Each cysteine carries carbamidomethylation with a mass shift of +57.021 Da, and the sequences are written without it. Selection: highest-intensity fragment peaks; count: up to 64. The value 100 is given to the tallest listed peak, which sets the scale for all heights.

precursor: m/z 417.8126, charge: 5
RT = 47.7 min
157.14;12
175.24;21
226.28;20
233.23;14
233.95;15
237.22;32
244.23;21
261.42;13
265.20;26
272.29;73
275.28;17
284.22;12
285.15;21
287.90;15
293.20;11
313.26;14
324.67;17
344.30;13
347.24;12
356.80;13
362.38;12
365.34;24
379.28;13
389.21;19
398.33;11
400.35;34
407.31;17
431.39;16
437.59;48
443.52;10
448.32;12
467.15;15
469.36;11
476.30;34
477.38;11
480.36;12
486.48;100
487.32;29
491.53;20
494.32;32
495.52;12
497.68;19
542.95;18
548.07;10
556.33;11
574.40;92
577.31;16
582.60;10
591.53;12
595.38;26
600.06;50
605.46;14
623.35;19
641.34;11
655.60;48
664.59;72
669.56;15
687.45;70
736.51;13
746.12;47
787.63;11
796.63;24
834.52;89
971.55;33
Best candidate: SDKYTYENLHFLSSKPR
Confidence: 0.99
Modified residues: none | Theoretical neutral mass: 2084.0327 Da | Precursor mass error: -2.9 ppm | Protein match: Myozenin-2 (MYOZ2, A0A6J0STT9) | Protein positions: 68-84 | Organism: Pogona vitticeps | Residues whose order the peaks leave open: S1-Y4, P16-R17
Peak assignments: [(272.29, "y2"), (400.35, "y3"), (487.32, "y4"), (244.23, "y4 2+"), (574.40, "y5"), (287.90, "y5 2+"), (687.45, "y6"), (344.30, "y6 2+"), (834.52, "y7"), (971.55, "y8"), (486.48, "y8 2+"), (542.95, "y9 2+"), (600.06, "y10 2+"), (664.59, "y11 2+"), (746.12, "y12 2+"), (796.63, "y13 2+"), (494.32, "b4"), (595.38, "b5"), (157.14, "y1-H2O"), (469.36, "y4-H2O"), (313.26, "b3-H2O"), (476.30, "b4-H2O"), (577.31, "b5-H2O"), (175.24, "y1 or a2"), (477.38, "b4-H2O isotope"), (495.52, "b4 isotope")]

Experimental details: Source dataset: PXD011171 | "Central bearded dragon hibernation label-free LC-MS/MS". Sample: Pogona vitticeps. Enzymatic digestion was performed using trypsin. Which instrument? Orbitrap Fusion Lumos. Fragment tolerance: 0.5 m/z.